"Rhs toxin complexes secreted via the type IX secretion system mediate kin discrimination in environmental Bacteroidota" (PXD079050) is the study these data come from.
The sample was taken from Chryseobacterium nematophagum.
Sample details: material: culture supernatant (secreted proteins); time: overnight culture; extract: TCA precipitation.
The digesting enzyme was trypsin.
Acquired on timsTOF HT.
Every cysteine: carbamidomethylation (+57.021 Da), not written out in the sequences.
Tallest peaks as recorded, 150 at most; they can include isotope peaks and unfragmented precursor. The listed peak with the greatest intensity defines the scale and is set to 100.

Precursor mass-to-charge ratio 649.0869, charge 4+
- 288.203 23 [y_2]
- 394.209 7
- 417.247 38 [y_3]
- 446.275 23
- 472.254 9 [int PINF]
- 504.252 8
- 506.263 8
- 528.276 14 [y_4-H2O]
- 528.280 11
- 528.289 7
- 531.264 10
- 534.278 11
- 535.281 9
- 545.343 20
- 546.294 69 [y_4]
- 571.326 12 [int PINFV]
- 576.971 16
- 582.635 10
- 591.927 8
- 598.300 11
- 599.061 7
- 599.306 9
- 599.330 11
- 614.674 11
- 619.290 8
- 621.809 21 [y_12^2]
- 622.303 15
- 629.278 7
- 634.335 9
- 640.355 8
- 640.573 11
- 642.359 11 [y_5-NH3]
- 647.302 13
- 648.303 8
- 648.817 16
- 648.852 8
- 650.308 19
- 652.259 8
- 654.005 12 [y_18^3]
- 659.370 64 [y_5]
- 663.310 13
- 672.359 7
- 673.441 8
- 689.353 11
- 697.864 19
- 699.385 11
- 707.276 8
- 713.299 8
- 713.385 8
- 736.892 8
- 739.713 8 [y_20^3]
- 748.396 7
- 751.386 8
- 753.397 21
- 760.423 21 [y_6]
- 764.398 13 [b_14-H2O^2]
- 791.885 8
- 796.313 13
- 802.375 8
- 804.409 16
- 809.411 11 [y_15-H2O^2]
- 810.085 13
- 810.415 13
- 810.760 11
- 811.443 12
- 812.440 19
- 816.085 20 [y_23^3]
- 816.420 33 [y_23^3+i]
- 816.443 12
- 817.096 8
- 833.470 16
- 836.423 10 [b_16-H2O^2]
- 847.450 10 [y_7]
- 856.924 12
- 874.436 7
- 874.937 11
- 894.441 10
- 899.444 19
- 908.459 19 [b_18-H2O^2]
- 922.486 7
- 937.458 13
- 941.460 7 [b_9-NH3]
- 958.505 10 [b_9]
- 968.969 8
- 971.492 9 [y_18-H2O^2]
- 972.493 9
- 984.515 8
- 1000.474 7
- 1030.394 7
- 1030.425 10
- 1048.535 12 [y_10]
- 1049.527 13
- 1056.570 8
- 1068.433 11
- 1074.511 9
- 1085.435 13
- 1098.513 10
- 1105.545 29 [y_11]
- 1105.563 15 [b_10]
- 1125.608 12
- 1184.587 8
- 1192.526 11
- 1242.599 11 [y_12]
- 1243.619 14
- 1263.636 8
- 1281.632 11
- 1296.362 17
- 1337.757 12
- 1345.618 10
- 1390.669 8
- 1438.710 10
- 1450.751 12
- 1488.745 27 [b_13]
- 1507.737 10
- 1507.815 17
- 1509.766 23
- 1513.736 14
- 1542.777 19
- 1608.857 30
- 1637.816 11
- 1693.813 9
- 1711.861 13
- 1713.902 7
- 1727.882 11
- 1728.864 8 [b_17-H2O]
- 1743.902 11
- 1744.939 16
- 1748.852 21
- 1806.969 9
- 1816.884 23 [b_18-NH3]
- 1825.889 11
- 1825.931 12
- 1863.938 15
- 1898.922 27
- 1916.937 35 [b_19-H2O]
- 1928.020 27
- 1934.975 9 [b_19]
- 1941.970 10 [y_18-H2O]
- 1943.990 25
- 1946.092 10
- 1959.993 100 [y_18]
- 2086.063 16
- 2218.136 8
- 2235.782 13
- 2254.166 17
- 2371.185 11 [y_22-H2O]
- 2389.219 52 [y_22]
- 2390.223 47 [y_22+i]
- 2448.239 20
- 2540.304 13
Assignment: FGTAEKPINFVFHGGSGSTLEEIR
Confidence: 0.99
Mods: none
Molecular formula: C117H177N31O36
Theoretical neutral mass: 2592.2973 Da
Precursor error: +8.2 ppm
Stretches of unproven order: T3-A4, E5-K6, P7-N9, V11-F12, G15-G17, I23-R24
Another precursor seems to contribute: SLHTLFGDELCKVASLR, 3+, precursor 649.35. Ions: y_4 (446.275); y_5 (545.343); y_6 (673.441); b_6 (699.385); y_7 (833.470); b_9 (1000.474)